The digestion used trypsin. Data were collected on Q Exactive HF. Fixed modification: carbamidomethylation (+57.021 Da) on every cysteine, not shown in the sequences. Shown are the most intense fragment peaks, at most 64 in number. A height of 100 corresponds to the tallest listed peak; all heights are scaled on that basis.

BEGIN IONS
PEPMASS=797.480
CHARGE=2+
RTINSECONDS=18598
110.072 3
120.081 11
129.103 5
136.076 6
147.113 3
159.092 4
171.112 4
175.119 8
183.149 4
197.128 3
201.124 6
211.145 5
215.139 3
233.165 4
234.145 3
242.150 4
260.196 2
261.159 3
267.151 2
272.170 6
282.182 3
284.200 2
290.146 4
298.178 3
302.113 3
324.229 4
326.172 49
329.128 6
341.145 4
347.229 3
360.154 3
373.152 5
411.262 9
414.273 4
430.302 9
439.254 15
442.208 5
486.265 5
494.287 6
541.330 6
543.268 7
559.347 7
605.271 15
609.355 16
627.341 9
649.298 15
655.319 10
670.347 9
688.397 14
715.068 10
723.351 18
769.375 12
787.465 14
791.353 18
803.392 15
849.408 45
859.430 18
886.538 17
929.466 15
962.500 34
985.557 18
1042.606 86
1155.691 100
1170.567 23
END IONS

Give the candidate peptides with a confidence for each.
DPLILGVVVEEGILK
Est. probability: 99%

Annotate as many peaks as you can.
| m/z | ion |
|---|---|
| 1155.691 | y(11)+ |
| 1042.606 | y(10)+ |
| 326.172 | b(3)+ |
| 886.538 | y(8)+ |
| 609.355 | b(6)+ |
| 439.254 | b(4)+ |
| 787.465 | y(7)+ |
| 688.397 | y(6)+ |
| 411.262 | a(4)+ |
| 430.302 | y(4)+ |
| 559.347 | y(5)+ |
| 541.330 | y(5)-H2O+ |
| 129.103 | y(1)-H2O+ |
| 211.145 | int. PL |
| 183.149 | int. PL-CO |
| 324.229 | int. PLI |
| 171.112 | int. LG |
| 147.113 | y(1)+ |
| 298.178 | a(3)+ |
| 284.200 | int. ILG |
| 260.196 | y(2)+ |

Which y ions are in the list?
y1, y2, y4, y5, y6, y7, y8, y10 and y11.

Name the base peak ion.
m/z: 1155.691 | Ion: y(11)+ | Description: the last 11 residues (LGVVVEEGILK), charge 1+

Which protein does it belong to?
Eukaryotic translation initiation factor 5B (BN1205_031600, B9QNC2, Toxoplasma gondii), residues 1029 to 1043.